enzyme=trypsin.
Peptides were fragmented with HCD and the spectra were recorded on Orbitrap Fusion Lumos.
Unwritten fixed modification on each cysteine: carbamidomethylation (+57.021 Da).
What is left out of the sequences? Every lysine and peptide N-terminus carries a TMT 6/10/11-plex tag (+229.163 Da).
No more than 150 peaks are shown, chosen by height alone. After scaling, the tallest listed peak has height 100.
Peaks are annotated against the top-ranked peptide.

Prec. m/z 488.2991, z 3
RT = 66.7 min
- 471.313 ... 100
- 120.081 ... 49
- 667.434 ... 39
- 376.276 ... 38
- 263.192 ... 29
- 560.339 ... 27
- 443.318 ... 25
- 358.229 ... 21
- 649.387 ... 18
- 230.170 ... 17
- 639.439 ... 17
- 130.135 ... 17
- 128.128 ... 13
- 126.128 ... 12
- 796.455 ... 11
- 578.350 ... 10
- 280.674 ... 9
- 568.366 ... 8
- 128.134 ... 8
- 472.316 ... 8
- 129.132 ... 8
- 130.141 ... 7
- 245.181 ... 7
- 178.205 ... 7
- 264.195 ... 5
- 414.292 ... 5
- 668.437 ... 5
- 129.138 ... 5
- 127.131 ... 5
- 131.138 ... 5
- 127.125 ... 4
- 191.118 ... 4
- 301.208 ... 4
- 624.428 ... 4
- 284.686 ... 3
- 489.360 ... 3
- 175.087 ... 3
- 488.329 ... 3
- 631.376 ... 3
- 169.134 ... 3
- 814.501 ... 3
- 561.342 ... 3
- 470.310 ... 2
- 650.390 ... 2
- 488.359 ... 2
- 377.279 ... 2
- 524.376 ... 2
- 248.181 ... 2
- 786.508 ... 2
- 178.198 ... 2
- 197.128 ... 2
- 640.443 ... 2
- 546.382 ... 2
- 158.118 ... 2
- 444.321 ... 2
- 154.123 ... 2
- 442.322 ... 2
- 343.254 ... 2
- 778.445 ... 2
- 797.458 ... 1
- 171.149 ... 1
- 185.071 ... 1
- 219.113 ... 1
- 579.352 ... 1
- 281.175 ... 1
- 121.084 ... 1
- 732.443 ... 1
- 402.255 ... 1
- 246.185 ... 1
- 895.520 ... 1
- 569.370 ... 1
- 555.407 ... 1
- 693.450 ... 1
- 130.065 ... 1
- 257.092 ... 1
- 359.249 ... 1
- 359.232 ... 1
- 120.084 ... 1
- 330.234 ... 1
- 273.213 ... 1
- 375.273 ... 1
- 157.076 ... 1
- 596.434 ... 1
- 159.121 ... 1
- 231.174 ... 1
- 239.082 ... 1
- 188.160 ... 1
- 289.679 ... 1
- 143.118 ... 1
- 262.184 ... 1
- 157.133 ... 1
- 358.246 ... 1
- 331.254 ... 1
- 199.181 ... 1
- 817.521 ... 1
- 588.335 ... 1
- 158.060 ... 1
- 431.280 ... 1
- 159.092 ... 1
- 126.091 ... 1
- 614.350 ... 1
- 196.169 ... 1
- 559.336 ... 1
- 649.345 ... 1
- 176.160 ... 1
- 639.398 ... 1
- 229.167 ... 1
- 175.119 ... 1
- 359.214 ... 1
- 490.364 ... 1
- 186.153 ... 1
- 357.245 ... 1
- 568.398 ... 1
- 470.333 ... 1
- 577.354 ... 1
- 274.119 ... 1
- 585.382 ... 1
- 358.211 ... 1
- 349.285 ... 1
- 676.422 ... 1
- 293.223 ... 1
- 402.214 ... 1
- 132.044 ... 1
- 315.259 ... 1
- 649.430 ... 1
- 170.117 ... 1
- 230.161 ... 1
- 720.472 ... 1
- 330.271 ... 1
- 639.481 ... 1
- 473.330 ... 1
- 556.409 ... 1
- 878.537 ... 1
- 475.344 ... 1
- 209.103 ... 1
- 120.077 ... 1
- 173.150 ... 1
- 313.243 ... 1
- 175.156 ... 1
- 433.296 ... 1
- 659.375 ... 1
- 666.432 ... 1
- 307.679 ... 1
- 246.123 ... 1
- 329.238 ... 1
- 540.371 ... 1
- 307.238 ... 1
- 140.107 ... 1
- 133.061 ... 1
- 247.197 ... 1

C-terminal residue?
Lysine (K).

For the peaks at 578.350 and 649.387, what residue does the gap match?
The gap amounts to 71.037; the matching residue is alanine (A) at residue mass 71.037.

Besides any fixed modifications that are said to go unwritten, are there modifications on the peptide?
Yes. To report: oxidation on W8.

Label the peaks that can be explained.
- 120.081: F immonium
- 121.084: F immonium 13C
- 126.128: reporter ion
- 127.125: reporter ion
- 127.131: reporter ion
- 128.128: reporter ion
- 128.134: reporter ion
- 129.132: reporter ion
- 129.138: reporter ion
- 130.135: reporter ion
- 130.141: reporter ion
- 131.138: reporter ion
- 159.092: W immonium
- 169.134: internal-PV-CO
- 191.118: internal-FA-CO
- 197.128: internal-PV
- 219.113: internal-FA
- 230.170: tag ion
- 231.174: tag ion 13C
- 246.123: internal-AW(ox)-CO
- 273.213: a1
- 274.119: internal-AW(ox)
- 289.679: y2 2+
- 301.208: b1
- 330.234: a2
- 358.229: b2
- 359.232: b2 13C
- 359.249: y1-NH3
- 376.276: y1
- 377.279: y1 13C
- 443.318: a3
- 444.321: a3 13C
- 471.313: b3
- 472.316: b3 13C
- 540.371: a4
- 560.339: y2-H2O
- 561.342: y2-H2O 13C
- 568.366: b4
- 569.370: b4 13C
- 578.350: y2
- 579.352: y2 13C
- 631.376: y3-H2O
- 639.439: a5
- 640.443: a5 13C
- 649.387: y3
- 649.430: b5-H2O
- 650.390: y3 13C
- 667.434: b5
- 668.437: b5 13C
- 778.445: y4-H2O
- 786.508: a6
- 796.455: y4
- 797.458: y4 13C
- 814.501: b6
- 895.520: y5

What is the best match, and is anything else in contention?
AGIPVFAW(ox)K - high, 90%

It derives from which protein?
Adenosylhomocysteinase (Ahcy, P50247), residues 95 to 103 (not unique: other genes encoding it, 2).